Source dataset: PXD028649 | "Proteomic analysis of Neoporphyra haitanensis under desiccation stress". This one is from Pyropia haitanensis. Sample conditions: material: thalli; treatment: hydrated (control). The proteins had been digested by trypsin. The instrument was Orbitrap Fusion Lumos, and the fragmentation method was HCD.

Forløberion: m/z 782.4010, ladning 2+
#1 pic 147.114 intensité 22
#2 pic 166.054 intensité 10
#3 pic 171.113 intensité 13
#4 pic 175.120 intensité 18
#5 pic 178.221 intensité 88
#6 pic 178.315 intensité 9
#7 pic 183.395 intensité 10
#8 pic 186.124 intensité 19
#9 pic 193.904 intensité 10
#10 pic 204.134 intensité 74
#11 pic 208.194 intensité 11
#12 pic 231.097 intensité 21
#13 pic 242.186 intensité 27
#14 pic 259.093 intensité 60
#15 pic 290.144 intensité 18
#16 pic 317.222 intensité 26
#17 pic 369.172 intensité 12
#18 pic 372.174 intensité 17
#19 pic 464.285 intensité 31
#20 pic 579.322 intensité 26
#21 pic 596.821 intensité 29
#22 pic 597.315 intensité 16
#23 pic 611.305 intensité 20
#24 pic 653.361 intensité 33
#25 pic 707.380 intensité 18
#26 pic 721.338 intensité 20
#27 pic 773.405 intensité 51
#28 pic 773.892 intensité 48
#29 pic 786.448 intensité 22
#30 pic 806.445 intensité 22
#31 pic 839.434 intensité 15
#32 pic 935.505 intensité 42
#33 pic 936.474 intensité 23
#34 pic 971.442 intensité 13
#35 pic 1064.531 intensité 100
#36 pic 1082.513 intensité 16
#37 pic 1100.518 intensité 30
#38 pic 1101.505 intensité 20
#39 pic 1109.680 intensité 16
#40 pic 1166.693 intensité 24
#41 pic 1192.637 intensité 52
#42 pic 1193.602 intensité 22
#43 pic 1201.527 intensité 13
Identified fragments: y1 +K (147.114), y2 +G (204.134), y3 +L (317.222), y4 +F (464.285), y5 +D (579.322), y6 +Q (707.380), y7 +V (806.445), y8 +E (935.505), y9 +E (1064.531), y10 +K (1192.637), y10++ (596.821), y11++ +L (653.361), b2 +EE (259.093), b3 +L (372.174), b9 (1100.518), y2-H2O (186.124), b5-H2O (611.305), b7-H2O (839.434), b9-H2O (1082.513), a2 (231.097), precursor-H2O++ (773.405), precursor-NH3++ (773.892), internal-LG (171.113)
Best candidate: EELKEEVQDFLGK
Posterior probability: 99%
Modifications: none | Calculated mass: 1562.7828 Da | Error: +3.0 ppm | From protein: Uncharacterized protein (I4F81_012434, A0ACC3CIG6) | Position in protein: 178-190 | Neutral mass: 1562.787 Da